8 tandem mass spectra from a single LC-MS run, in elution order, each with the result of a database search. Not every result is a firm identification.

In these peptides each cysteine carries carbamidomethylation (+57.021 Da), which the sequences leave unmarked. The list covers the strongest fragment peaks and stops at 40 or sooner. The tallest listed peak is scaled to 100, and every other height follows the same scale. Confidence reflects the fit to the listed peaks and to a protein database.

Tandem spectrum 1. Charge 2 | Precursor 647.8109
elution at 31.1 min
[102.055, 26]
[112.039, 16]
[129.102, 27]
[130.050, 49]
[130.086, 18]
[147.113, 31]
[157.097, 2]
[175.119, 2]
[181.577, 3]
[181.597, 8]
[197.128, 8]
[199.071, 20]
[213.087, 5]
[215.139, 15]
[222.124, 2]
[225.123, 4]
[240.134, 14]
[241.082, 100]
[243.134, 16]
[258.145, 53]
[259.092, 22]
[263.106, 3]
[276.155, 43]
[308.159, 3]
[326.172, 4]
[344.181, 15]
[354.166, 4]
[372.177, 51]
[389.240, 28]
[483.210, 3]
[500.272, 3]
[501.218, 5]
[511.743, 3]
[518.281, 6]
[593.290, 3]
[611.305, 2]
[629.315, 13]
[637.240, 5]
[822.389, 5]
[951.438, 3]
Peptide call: ETLETQETTSR 85% or none of these 15%
Modifications: none; Calculated monoisotopic mass: 1293.6048 Da; Explained intensity: 10%
Peak annotations:
[102.055, 26] a(1)
[112.039, 16] unassigned
[129.102, 27] unassigned
[130.050, 49] unassigned
[130.086, 18] unassigned
[147.113, 31] unassigned
[157.097, 2] unassigned
[175.119, 2] y(1)
[181.577, 3] unassigned
[181.597, 8] unassigned
[197.128, 8] unassigned
[199.071, 20] unassigned
[213.087, 5] b(2)-H2O
[215.139, 15] unassigned
[222.124, 2] unassigned
[225.123, 4] unassigned
[240.134, 14] unassigned
[241.082, 100] unassigned
[243.134, 16] unassigned
[258.145, 53] unassigned
[259.092, 22] unassigned
[263.106, 3] unassigned
[276.155, 43] unassigned
[308.159, 3] unassigned
[326.172, 4] b(3)-H2O
[344.181, 15] b(3)
[354.166, 4] unassigned
[372.177, 51] unassigned
[389.240, 28] unassigned
[483.210, 3] unassigned
[500.272, 3] unassigned
[501.218, 5] unassigned
[511.743, 3] unassigned
[518.281, 6] unassigned
[593.290, 3] y(5)
[611.305, 2] unassigned
[629.315, 13] unassigned
[637.240, 5] unassigned
[822.389, 5] y(7)
[951.438, 3] y(8)

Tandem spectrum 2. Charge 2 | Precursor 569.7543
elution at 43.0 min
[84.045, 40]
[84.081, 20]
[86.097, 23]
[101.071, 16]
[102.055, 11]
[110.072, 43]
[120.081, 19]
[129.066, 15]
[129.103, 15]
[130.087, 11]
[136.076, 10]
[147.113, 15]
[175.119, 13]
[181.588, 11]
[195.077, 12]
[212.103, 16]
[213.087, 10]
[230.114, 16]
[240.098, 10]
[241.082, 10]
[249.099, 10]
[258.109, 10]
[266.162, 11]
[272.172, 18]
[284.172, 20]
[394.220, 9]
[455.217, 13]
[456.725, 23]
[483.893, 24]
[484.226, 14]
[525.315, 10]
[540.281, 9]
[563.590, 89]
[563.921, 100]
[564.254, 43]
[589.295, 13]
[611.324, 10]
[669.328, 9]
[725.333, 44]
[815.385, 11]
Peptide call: [Gln->pyro-Glu]-QDPPETSEPR 90%
Modifications: cyclisation to pyroglutamate on the N-terminus; Calculated monoisotopic mass: 1137.4938 Da; Explained intensity: 18%
Peak annotations:
[84.045, 40] a(1)
[84.081, 20] unassigned
[86.097, 23] unassigned
[101.071, 16] imm(Q)
[102.055, 11] imm(E)
[110.072, 43] unassigned
[120.081, 19] unassigned
[129.066, 15] unassigned
[129.103, 15] unassigned
[130.087, 11] unassigned
[136.076, 10] unassigned
[147.113, 15] unassigned
[175.119, 13] y(1)
[181.588, 11] unassigned
[195.077, 12] unassigned
[212.103, 16] unassigned
[213.087, 10] unassigned
[230.114, 16] unassigned
[240.098, 10] unassigned
[241.082, 10] unassigned
[249.099, 10] unassigned
[258.109, 10] unassigned
[266.162, 11] unassigned
[272.172, 18] y(2)
[284.172, 20] unassigned
[394.220, 9] unassigned
[455.217, 13] unassigned
[456.725, 23] y(8)²⁺
[483.893, 24] unassigned
[484.226, 14] unassigned
[525.315, 10] unassigned
[540.281, 9] unassigned
[563.590, 89] unassigned
[563.921, 100] unassigned
[564.254, 43] unassigned
[589.295, 13] y(5)
[611.324, 10] unassigned
[669.328, 9] unassigned
[725.333, 44] unassigned
[815.385, 11] y(7)

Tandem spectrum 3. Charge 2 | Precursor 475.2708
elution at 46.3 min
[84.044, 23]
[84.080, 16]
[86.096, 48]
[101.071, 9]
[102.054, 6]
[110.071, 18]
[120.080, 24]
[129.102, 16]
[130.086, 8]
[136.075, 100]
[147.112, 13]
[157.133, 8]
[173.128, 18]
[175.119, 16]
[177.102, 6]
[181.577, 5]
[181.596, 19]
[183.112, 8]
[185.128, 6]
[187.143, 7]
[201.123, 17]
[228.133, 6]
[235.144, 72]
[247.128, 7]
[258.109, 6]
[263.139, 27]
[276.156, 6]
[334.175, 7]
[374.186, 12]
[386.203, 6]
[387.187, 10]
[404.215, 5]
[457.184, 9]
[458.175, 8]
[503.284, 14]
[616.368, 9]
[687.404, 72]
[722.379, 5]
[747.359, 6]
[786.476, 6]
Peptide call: YVALVQEK 98%
Modifications: none; Calculated monoisotopic mass: 948.5280 Da; Explained intensity: 73%
Peak annotations:
[84.044, 23] imm(E-H2O)
[84.080, 16] imm(K-NH3)
[86.096, 48] imm(L/I)
[101.071, 9] imm(Q)
[102.054, 6] imm(E)
[110.071, 18] unassigned
[120.080, 24] unassigned
[129.102, 16] y(1)-H2O
[130.086, 8] y(1)-NH3
[136.075, 100] imm(Y)
[147.112, 13] y(1)
[157.133, 8] internal AL-CO
[173.128, 18] unassigned
[175.119, 16] unassigned
[177.102, 6] unassigned
[181.577, 5] unassigned
[181.596, 19] unassigned
[183.112, 8] unassigned
[185.128, 6] internal AL
[187.143, 7] unassigned
[201.123, 17] unassigned
[228.133, 6] internal VQ
[235.144, 72] a(2)
[247.128, 7] unassigned
[258.109, 6] internal QE
[263.139, 27] b(2)
[276.156, 6] y(2)
[334.175, 7] b(3)
[374.186, 12] unassigned
[386.203, 6] y(3)-H2O
[387.187, 10] y(3)-NH3
[404.215, 5] y(3)
[457.184, 9] unassigned
[458.175, 8] unassigned
[503.284, 14] y(4)
[616.368, 9] y(5)
[687.404, 72] y(6)
[722.379, 5] unassigned
[747.359, 6] unassigned
[786.476, 6] y(7)

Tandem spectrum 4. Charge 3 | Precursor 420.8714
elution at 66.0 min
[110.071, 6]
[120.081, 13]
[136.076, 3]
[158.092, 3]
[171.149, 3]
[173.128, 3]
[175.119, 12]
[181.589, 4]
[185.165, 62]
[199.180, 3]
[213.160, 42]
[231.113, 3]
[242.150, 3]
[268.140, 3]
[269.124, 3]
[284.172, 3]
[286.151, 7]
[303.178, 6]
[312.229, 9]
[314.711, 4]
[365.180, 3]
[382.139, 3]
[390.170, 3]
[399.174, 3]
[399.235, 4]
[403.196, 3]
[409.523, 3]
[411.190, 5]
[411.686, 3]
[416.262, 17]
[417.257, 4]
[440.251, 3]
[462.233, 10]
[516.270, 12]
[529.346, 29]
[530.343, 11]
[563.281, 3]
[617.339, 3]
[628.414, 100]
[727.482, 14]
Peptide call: NDPNFEIFHK 60% or none of these 40%
Peak annotations:
[110.071, 6] imm(H)
[120.081, 13] imm(F)
[136.076, 3] unassigned
[158.092, 3] unassigned
[171.149, 3] unassigned
[173.128, 3] unassigned
[175.119, 12] unassigned
[181.589, 4] unassigned
[185.165, 62] unassigned
[199.180, 3] unassigned
[213.160, 42] unassigned
[231.113, 3] unassigned
[242.150, 3] unassigned
[268.140, 3] unassigned
[269.124, 3] unassigned
[284.172, 3] y(2)
[286.151, 7] unassigned
[303.178, 6] unassigned
[312.229, 9] unassigned
[314.711, 4] unassigned
[365.180, 3] unassigned
[382.139, 3] unassigned
[390.170, 3] unassigned
[399.174, 3] unassigned
[399.235, 4] unassigned
[403.196, 3] unassigned
[409.523, 3] unassigned
[411.190, 5] unassigned
[411.686, 3] unassigned
[416.262, 17] unassigned
[417.257, 4] unassigned
[440.251, 3] unassigned
[462.233, 10] unassigned
[516.270, 12] y(8)²⁺
[529.346, 29] unassigned
[530.343, 11] unassigned
[563.281, 3] unassigned
[617.339, 3] unassigned
[628.414, 100] unassigned
[727.482, 14] unassigned

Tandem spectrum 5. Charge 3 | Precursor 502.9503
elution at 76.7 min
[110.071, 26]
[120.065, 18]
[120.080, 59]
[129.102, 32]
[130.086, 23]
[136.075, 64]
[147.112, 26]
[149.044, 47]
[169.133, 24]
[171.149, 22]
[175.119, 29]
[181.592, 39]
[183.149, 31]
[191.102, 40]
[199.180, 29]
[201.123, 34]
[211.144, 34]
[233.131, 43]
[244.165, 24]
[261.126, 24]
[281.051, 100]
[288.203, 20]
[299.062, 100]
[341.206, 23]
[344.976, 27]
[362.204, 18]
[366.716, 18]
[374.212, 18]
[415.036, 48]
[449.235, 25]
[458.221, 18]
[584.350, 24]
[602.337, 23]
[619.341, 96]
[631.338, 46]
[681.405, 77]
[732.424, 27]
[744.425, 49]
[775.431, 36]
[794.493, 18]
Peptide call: TTTTTGVLLGISSQK 90%
Modifications: none; Calculated monoisotopic mass: 1505.8301 Da; Explained intensity: 18%
Peak annotations:
[110.071, 26] unassigned
[120.065, 18] unassigned
[120.080, 59] unassigned
[129.102, 32] y(1)-H2O
[130.086, 23] y(1)-NH3
[136.075, 64] unassigned
[147.112, 26] y(1)
[149.044, 47] unassigned
[169.133, 24] unassigned
[171.149, 22] unassigned
[175.119, 29] unassigned
[181.592, 39] unassigned
[183.149, 31] unassigned
[191.102, 40] unassigned
[199.180, 29] unassigned
[201.123, 34] unassigned
[211.144, 34] unassigned
[233.131, 43] unassigned
[244.165, 24] unassigned
[261.126, 24] unassigned
[281.051, 100] unassigned
[288.203, 20] unassigned
[299.062, 100] unassigned
[341.206, 23] unassigned
[344.976, 27] unassigned
[362.204, 18] y(3)
[366.716, 18] y(7)²⁺
[374.212, 18] unassigned
[415.036, 48] unassigned
[449.235, 25] y(4)
[458.221, 18] unassigned
[584.350, 24] unassigned
[602.337, 23] unassigned
[619.341, 96] y(6)
[631.338, 46] unassigned
[681.405, 77] unassigned
[732.424, 27] y(7)
[744.425, 49] unassigned
[775.431, 36] unassigned
[794.493, 18] unassigned

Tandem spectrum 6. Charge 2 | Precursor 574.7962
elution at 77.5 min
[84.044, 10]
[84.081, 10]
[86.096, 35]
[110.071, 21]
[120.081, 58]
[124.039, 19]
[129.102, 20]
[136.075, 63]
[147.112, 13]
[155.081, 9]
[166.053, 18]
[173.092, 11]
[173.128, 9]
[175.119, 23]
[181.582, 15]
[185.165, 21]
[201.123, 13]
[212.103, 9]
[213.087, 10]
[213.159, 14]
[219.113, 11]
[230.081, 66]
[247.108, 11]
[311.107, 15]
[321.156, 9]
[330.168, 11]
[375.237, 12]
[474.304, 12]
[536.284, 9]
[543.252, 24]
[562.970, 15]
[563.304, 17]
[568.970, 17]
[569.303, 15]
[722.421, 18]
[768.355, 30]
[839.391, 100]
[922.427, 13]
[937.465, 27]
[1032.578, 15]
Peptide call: EMTADVIELK 60% or none of these 40%
Peak annotations:
[84.044, 10] imm(E-H2O)
[84.081, 10] imm(K-NH3)
[86.096, 35] imm(L/I)
[110.071, 21] unassigned
[120.081, 58] unassigned
[124.039, 19] unassigned
[129.102, 20] y(1)-H2O
[136.075, 63] unassigned
[147.112, 13] y(1)
[155.081, 9] unassigned
[166.053, 18] unassigned
[173.092, 11] unassigned
[173.128, 9] unassigned
[175.119, 23] unassigned
[181.582, 15] unassigned
[185.165, 21] unassigned
[201.123, 13] unassigned
[212.103, 9] unassigned
[213.087, 10] unassigned
[213.159, 14] unassigned
[219.113, 11] unassigned
[230.081, 66] unassigned
[247.108, 11] unassigned
[311.107, 15] unassigned
[321.156, 9] unassigned
[330.168, 11] unassigned
[375.237, 12] unassigned
[474.304, 12] unassigned
[536.284, 9] unassigned
[543.252, 24] unassigned
[562.970, 15] unassigned
[563.304, 17] unassigned
[568.970, 17] unassigned
[569.303, 15] unassigned
[722.421, 18] unassigned
[768.355, 30] unassigned
[839.391, 100] unassigned
[922.427, 13] unassigned
[937.465, 27] unassigned
[1032.578, 15] unassigned

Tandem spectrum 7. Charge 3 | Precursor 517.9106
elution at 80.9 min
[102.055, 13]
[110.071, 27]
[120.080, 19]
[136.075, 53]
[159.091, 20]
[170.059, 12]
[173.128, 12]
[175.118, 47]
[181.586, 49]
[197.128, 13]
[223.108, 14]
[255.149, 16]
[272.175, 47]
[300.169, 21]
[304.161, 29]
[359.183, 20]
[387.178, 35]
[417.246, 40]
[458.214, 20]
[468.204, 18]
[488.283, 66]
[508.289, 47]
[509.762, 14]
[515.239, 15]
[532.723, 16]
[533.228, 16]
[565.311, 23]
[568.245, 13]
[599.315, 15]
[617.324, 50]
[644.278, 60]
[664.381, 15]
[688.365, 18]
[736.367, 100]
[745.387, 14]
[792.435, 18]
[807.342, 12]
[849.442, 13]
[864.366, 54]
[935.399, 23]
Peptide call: EVPPPPAEESEENK 40% or none of these 60%
Peak annotations:
[102.055, 13] a(1)
[110.071, 27] unassigned
[120.080, 19] unassigned
[136.075, 53] unassigned
[159.091, 20] unassigned
[170.059, 12] unassigned
[173.128, 12] unassigned
[175.118, 47] unassigned
[181.586, 49] unassigned
[197.128, 13] unassigned
[223.108, 14] unassigned
[255.149, 16] unassigned
[272.175, 47] unassigned
[300.169, 21] unassigned
[304.161, 29] unassigned
[359.183, 20] unassigned
[387.178, 35] unassigned
[417.246, 40] unassigned
[458.214, 20] unassigned
[468.204, 18] y(8)²⁺
[488.283, 66] unassigned
[508.289, 47] unassigned
[509.762, 14] unassigned
[515.239, 15] unassigned
[532.723, 16] unassigned
[533.228, 16] unassigned
[565.311, 23] unassigned
[568.245, 13] unassigned
[599.315, 15] b(6)-H2O
[617.324, 50] b(6)
[644.278, 60] unassigned
[664.381, 15] unassigned
[688.365, 18] b(7)
[736.367, 100] unassigned
[745.387, 14] unassigned
[792.435, 18] unassigned
[807.342, 12] unassigned
[849.442, 13] unassigned
[864.366, 54] y(7)
[935.399, 23] y(8)

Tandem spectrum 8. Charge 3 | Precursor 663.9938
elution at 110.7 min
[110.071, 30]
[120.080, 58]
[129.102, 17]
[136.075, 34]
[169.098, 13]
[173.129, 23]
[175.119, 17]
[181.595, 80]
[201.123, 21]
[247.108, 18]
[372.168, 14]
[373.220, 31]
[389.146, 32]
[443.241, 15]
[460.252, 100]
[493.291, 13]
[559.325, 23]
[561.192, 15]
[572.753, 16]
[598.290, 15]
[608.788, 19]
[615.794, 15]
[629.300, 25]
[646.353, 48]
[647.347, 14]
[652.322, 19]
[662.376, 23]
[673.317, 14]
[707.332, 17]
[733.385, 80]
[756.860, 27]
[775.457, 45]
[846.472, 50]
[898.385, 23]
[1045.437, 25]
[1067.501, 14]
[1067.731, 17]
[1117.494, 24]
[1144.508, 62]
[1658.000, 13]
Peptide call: [Gln->pyro-Glu]-QYNDGLSHFVISSVSPTR 99%
Modifications: cyclisation to pyroglutamate on the N-terminus; Calculated monoisotopic mass: 1988.9592 Da; Explained intensity: 66%
Peak annotations:
[110.071, 30] imm(H)
[120.080, 58] imm(F)
[129.102, 17] unassigned
[136.075, 34] imm(Y)
[169.098, 13] unassigned
[173.129, 23] internal LS-CO
[175.119, 17] y(1)
[181.595, 80] unassigned
[201.123, 21] internal LS
[247.108, 18] a(2)
[372.168, 14] internal SHF
[373.220, 31] y(3)
[389.146, 32] b(3)
[443.241, 15] unassigned
[460.252, 100] y(4)
[493.291, 13] unassigned
[559.325, 23] y(5)
[561.192, 15] b(5)
[572.753, 16] b(10)²⁺
[598.290, 15] unassigned
[608.788, 19] unassigned
[615.794, 15] unassigned
[629.300, 25] b(11)²⁺
[646.353, 48] y(6)
[647.347, 14] unassigned
[652.322, 19] unassigned
[662.376, 23] unassigned
[673.317, 14] unassigned
[707.332, 17] b(13)-H2O²⁺
[733.385, 80] y(7)
[756.860, 27] b(14)-H2O²⁺
[775.457, 45] unassigned
[846.472, 50] y(8)
[898.385, 23] unassigned
[1045.437, 25] b(9)
[1067.501, 14] unassigned
[1067.731, 17] unassigned
[1117.494, 24] unassigned
[1144.508, 62] b(10)
[1658.000, 13] unassigned

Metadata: The biological source of the sample is Homo sapiens. Sample details: material: sural nerve tissue, fresh frozen; extract: RIPA buffer then 8 M urea, Bullet Blender; dose: 4700 µg tissue. The protease used was trypsin. The instrument was Orbitrap Eclipse, and the fragmentation method was HCD.